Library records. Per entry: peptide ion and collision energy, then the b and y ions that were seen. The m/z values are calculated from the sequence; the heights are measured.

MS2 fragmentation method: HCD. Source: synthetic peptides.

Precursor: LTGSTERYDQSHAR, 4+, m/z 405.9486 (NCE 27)
<pre>
    175.119=80 <y1>
    192.111=80 <y3(2+)>
    215.139=180 <b2>
    235.627=80 <y4(2+)>
    246.156=140 <y2>
    299.656=100 <y5(2+)>
    357.170=10 <y6(2+)>
    383.215=210 <y3>
    421.534=110 <y10(3+)>
    450.545=330 <y11(3+)>
    469.552=999 <y12(3+)>
    470.247=340 <y4>
    482.892=60 <b13(3+)>
    503.234=599 <y13(3+)>
    516.752=160 <y8(2+)>
    581.273=500 <y9(2+)>
    598.306=190 <y5>
    631.797=809 <y10(2+)>
    675.313=939 <y11(2+)>
    703.824=869 <y12(2+)>
    713.333=40 <y6>
    723.834=30 <b13(2+)>
    876.396=20 <y7>
</pre>

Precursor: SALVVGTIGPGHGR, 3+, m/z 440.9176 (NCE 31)
<pre>
    159.076=320 <b2>
    175.119=60 <y1>
    232.140=70 <y2>
    262.140=140 <y5(2+)>
    272.160=460 <b3>
    290.651=240 <y6(2+)>
    347.193=140 <y7(2+)>
    369.199=40 <y3>
    371.229=130 <b4>
    397.717=70 <y8(2+)>
    426.221=320 <y4>
    470.297=20 <b5>
    475.762=230 <y10(2+)>
    523.274=480 <y5>
    525.296=60 <y11(2+)>
    580.295=999 <y6>
    693.379=220 <y7>
    794.427=70 <y8>
    851.448=360 <y9>
    950.517=100 <y10>
</pre>

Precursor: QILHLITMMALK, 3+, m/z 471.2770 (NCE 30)
<pre>
    147.113=310 <y1>
    242.150=20 <b2>
    260.197=250 <y2>
    331.234=300 <y3>
    355.234=20 <b3>
    462.274=589 <y4>
    492.293=80 <b4>
    529.298=250 <y9(2+)>
    585.841=40 <y10(2+)>
    593.315=390 <y5>
    605.377=130 <b5>
    694.363=999 <y6>
    718.461=20 <b6>
    807.447=370 <y7>
    920.531=240 <y8>
</pre>

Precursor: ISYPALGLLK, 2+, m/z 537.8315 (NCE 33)
<pre>
    147.113=30 <y1>
    201.123=140 <b2>
    260.197=30 <y2>
    356.242=340 <y7(2+)>
    373.281=30 <y3>
    430.302=110 <y4>
    437.773=100 <y8(2+)>
    543.386=110 <y5>
    614.424=150 <y6>
    702.382=20 <b7>
    711.476=999 <y7>
    815.466=10 <b8>
    874.540=240 <y8>
    961.572=340 <y9>
</pre>

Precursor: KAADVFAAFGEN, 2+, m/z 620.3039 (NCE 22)
<pre>
    133.061=999 <y1>
    200.139=10 <b2>
    262.103=150 <y2>
    271.176=30 <b3>
    319.125=430 <y3>
    386.203=50 <b4>
    387.711=50 <b8(2+)>
    461.245=80 <b9(2+)>
    466.193=480 <y4>
    485.272=280 <b5>
    489.756=130 <b10(2+)>
    537.230=190 <y5>
    554.277=160 <b11(2+)>
    608.267=140 <y6>
    632.340=180 <b6>
    703.377=220 <b7>
    755.336=120 <y7>
    774.414=460 <b8>
    854.404=10 <y8>
    921.483=440 <b9>
    978.504=160 <b10>
    1107.547=410 <b11>
</pre>

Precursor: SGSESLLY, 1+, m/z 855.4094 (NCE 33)
<pre>
    145.061=431 <b2>
    182.081=182 <y1>
    232.093=818 <b3>
    295.165=590 <y2>
    361.135=931 <b4>
    448.167=795 <b5>
    561.251=999 <b6>
    674.336=204 <b7>
</pre>

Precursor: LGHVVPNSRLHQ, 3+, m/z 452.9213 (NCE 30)
<pre>
    147.076=999 <y1>
    171.113=54 <b2>
    284.135=87 <y2>
    308.172=478 <b3>
    377.701=43 <y6(2+)>
    407.240=163 <b4>
    426.228=847 <y7(2+)>
    475.762=239 <y8(2+)>
    480.772=87 <b9(2+)>
    506.309=152 <b5>
    525.296=163 <y9(2+)>
    537.314=109 <b10(2+)>
    605.844=141 <b11(2+)>
    640.353=87 <y5>
    754.395=65 <y6>
    804.436=119 <b8>
    851.448=369 <y7>
    950.517=87 <y8>
</pre>

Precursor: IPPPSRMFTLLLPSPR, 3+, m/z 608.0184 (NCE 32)
<pre>
    211.144=70 <b2>
    228.632=20 <y4(2+)>
    456.257=120 <y4>
    514.273=20 <b9(2+)>
    569.341=30 <y5>
    570.815=40 <b10(2+)>
    627.357=20 <b11(2+)>
    682.425=20 <y6>
    757.929=200 <y13(2+)>
    806.456=999 <y14(2+)>
    854.982=80 <y15(2+)>
</pre>